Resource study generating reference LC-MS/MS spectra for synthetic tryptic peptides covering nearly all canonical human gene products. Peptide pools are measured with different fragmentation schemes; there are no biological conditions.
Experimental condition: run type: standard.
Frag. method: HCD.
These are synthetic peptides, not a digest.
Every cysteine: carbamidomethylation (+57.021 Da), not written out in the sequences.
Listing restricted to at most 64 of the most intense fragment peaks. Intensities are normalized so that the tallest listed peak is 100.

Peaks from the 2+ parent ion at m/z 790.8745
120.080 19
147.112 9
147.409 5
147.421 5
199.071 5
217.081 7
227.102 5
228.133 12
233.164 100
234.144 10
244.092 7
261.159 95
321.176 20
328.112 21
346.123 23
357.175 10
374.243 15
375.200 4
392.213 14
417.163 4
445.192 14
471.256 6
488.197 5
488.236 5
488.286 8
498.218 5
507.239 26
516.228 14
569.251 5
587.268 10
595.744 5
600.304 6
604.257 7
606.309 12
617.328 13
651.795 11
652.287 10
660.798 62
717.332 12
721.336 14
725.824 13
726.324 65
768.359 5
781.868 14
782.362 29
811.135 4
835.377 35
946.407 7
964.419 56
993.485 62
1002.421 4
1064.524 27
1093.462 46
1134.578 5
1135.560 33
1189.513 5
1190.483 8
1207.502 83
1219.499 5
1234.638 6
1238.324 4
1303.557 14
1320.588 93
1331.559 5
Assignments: 147.112 is y_1 +K, 234.144 is y_2 +S, 321.176 is y_3 +S, 392.213 is y_4 +A, 507.239 is y_5 +D, 606.309 is y_6 +V, 721.336 is y_7 +D, 835.377 is y_8 +N, 964.419 is y_9 +E, 1093.462 is y_10 +E, 1207.502 is y_11 +N, 604.257 is y_11(2+), 1320.588 is y_12 +L, 660.798 is y_12(2+), 717.332 is y_13(2+) +I, 261.159 is b_2 +FI, 374.243 is b_3 +L, 488.286 is b_4 +N, 617.328 is b_5 +E, 946.407 is y_9-H2O, 1190.483 is y_11-NH3, 595.744 is y_11-NH3(2+), 1303.557 is y_12-NH3, 651.795 is y_12-H2O(2+), 652.287 is y_12-NH3(2+), 471.256 is b_4-NH3, 600.304 is b_5-NH3, 233.164 is a_2, 781.868 is p-H2O(2+), 782.362 is p-NH3(2+), 228.133 is internal-LN, 244.092 is internal-NE, 357.175 is internal-LNE, 120.080 is F immonium
Putative peptide: FILNEENDVDASSK
P(correct): 99%
Also possible: -
Monoisotopic mass: 1579.7366 Da
Precursor error: -1.3 ppm
Matched intensity: 70%
Cleavages seen: 13 of 13
Residues whose order the peaks leave open: none